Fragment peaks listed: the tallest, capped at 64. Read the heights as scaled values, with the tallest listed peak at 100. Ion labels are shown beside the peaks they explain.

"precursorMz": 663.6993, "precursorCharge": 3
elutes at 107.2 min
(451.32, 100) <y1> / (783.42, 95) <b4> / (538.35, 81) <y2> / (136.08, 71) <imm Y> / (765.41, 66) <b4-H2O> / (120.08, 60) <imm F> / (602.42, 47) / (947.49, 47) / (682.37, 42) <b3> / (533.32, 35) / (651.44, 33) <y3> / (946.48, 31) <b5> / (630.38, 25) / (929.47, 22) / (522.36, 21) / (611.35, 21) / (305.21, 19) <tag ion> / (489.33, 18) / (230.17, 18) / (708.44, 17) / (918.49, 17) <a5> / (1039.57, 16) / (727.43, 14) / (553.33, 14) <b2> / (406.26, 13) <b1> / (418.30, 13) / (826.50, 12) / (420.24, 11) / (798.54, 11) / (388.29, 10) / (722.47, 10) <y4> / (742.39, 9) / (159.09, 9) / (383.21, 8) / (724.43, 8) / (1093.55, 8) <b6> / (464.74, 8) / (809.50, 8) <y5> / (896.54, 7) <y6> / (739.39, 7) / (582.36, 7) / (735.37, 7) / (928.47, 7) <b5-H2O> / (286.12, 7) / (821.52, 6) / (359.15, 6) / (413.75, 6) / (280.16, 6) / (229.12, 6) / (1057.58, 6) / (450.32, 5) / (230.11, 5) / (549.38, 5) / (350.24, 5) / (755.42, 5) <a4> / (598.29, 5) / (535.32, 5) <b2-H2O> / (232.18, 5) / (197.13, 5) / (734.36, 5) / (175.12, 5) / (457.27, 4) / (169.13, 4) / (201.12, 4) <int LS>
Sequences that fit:
- [+304.2071]-TFETYFSSALSK[+304.2071] | 99%
Modifications: a TMTpro tag on the N-terminus and a TMTpro tag on K12
Elemental formula: C80[13C]14H143N15[15N]4O27
Precursor mass error: +0.4 ppm
Cleavages seen: 11 of 11
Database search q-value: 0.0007
Taxon: Mus musculus
Observed mass: 1988.076 Da

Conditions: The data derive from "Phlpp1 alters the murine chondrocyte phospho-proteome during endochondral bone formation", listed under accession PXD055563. Sample: Mus musculus. Cleavage enzyme: trypsin. Data acquired on Orbitrap Fusion Lumos.